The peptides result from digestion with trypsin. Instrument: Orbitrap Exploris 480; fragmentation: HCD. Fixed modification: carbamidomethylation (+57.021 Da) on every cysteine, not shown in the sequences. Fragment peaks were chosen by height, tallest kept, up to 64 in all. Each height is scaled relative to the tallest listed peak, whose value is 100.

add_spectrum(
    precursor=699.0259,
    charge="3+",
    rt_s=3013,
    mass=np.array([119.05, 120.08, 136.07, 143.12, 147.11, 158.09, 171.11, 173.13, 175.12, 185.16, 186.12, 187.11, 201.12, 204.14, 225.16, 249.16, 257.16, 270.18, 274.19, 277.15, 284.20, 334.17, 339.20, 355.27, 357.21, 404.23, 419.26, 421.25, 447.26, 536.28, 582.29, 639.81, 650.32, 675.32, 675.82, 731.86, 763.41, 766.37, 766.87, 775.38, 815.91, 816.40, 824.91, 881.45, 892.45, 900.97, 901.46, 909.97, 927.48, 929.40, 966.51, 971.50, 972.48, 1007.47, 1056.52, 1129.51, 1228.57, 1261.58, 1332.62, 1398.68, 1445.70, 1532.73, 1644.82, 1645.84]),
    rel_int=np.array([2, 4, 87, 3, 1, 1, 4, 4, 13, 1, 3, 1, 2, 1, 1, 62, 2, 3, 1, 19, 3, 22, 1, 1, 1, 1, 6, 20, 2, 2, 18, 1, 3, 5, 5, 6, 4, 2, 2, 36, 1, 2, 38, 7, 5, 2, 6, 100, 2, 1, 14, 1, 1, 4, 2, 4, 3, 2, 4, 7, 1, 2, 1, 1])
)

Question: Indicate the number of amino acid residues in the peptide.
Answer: It has 18 residues.

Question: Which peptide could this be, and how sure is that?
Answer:
1. YLGLVSIADRDEINDFVR	near certain

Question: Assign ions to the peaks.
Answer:
120.08	imm(F)
136.07	imm(Y)
143.12	LG-CO internal
158.09	y1-NH3
171.11	LG internal
173.13	SI-CO internal
175.12	y1
187.11	VS internal
201.12	SI internal
249.16	a2
257.16	y2-NH3
270.18	GLV internal
274.19	y2
277.15	b2
284.20	LGL internal
334.17	b3
357.21	GLVS internal
404.23	y3-NH3
419.26	a4
421.25	y3
447.26	b4
536.28	y4
582.29	y9 2+
639.81	y10 2+
650.32	y5
675.32	y11 2+
675.82	y11 2+ isotope
731.86	y12 2+
763.41	y6
766.37	y13-H2O 2+
766.87	y13-H2O 2+ isotope
775.38	y13 2+
815.91	y14-H2O 2+
816.40	y14-NH3 2+
824.91	y14 2+
881.45	y15 2+
892.45	y7
900.97	y16-H2O 2+
901.46	y16-NH3 2+
909.97	y16 2+
966.51	y17 2+
1007.47	y8
1261.58	y10-NH3
1332.62	y11-NH3
1445.70	y12-NH3
1532.73	y13-NH3

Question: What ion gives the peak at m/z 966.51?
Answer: m/z 966.51 is identified as y17 2+, representing the last 17 residues (LGLVSIADRDEINDFVR), charge 2+.

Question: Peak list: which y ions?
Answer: y1, y2, y3, y4, y5, y6, y7, y8, y9, y10, y11, y12, y13, y14, y15, y16 and y17.